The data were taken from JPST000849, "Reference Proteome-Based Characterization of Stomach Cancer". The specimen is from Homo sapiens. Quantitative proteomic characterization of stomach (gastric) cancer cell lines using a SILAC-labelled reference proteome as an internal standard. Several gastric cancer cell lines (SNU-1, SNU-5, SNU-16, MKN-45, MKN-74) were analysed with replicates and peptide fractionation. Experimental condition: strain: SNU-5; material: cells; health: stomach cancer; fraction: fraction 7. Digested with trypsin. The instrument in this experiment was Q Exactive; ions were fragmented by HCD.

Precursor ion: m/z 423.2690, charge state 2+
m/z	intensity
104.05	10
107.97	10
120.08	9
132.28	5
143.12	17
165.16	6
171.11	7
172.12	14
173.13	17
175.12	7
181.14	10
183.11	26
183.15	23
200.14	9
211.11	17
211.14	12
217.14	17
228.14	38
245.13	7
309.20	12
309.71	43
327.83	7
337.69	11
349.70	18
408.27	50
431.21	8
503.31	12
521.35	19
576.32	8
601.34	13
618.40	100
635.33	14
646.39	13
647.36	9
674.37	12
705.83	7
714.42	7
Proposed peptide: LNPLVQR(+6.02) [0.99]
Mods: a heavy SILAC label on R7; Precursor mass error: +1.0 ppm; Bond coverage: 5 of 6; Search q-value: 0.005
Explained peaks: {"181.14": "y1", "183.15": "PL-CO internal", "200.14": "a2", "211.11": "b2-NH3", "211.14": "PL internal", "228.14": "b2", "309.20": "y2", "309.71": "y5++", "408.27": "y3", "521.35": "y4", "618.40": "y5"}